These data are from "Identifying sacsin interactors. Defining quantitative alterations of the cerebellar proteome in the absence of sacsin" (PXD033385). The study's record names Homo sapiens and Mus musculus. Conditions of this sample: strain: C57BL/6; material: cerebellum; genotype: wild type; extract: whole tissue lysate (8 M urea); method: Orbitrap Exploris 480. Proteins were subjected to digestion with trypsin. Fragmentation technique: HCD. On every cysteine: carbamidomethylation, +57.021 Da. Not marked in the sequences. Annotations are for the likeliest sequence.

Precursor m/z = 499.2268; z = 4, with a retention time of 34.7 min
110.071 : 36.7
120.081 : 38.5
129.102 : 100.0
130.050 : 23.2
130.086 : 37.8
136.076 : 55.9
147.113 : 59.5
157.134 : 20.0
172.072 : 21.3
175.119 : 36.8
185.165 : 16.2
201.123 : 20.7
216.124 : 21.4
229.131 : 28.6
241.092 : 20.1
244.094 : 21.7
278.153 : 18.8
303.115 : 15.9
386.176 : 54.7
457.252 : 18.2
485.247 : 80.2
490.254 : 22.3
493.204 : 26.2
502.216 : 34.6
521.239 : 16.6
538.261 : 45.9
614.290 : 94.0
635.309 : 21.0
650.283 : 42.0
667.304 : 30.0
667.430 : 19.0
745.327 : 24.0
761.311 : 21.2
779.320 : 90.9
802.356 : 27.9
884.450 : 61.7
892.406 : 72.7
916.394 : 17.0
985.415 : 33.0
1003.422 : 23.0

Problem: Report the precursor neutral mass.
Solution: In daltons, 1992.878, from (m/z − 1.00728) × 4.

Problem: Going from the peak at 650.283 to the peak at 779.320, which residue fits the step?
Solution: The gap amounts to 129.037; the matching residue is glutamate (E) at residue mass 129.043.

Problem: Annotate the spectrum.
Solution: 147.113 -> y1; 278.153 -> y2; 521.239 -> y4; 650.283 -> y5; 779.320 -> y6; 892.406 -> y7; 386.176 -> b3; 485.247 -> b4; 614.290 -> b5; 745.327 -> b6; 802.356 -> b7; 916.394 -> b8; 1003.422 -> b9; 502.216 -> b9++; 129.102 -> y1-H2O; 130.086 -> y1-NH3; 761.311 -> y6-H2O; 985.415 -> b9-H2O; 493.204 -> b9-H2O++; 457.252 -> a4; 172.072 -> int(GN); 244.094 -> int(EN)

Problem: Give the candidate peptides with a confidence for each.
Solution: NRDVEMGNSVIEENEMK
Confidence: very high

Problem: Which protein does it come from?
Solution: Excitatory amino acid transporter 1 (SLC1A3, P43003, Homo sapiens), residues 504 to 520 (other genes whose proteins hold it: 1).

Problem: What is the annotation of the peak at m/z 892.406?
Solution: Peak m/z 892.406 -> y7: the last 7 residues (IEENEMK), charge 1+.

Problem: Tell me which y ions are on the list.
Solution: y1, y2, y4, y5, y6 and y7.

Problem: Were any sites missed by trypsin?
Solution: Missed after R2; count 1.